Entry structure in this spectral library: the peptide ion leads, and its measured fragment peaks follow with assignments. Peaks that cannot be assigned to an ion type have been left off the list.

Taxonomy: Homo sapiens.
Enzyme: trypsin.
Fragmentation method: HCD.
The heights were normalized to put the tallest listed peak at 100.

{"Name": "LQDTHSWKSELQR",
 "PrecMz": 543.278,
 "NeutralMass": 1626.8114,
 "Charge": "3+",
 "MZ": [101.0710,102.0553,110.0712,158.0924,159.0911,175.1185,225.1223,242.1494,303.1765,336.1300,354.1389,380.7183,416.2595,441.1741,517.2745,545.3038,576.7960,585.8048,632.3344,636.3259,684.8354,693.8401,748.8637,749.3587,757.8675,760.4293,946.5066,1033.5404],
 "I": [14.1,7.3,37.4,6.1,31.2,59.2,19.8,35.0,7.2,7.2,8.9,8.3,19.9,9.8,11.5,14.8,14.9,24.2,76.9,38.7,21.0,100.0,33.1,85.5,36.0,35.3,28.2,49.7],
 "ion": ["immonium Q","immonium E","immonium H","y1-17","immonium W","y1","b2-17","b2","y2","internal DTH-18","internal DTH","y6(2+)","y3","internal DTHS","y8(2+)","y4","y9-18(2+)","y9(2+)","y5","y10(2+)","y11-18(2+)","y11(2+)","y12-18(2+)","y12-17(2+)","y12(2+)","y6","y7","y8"]}
Probability correct: 99%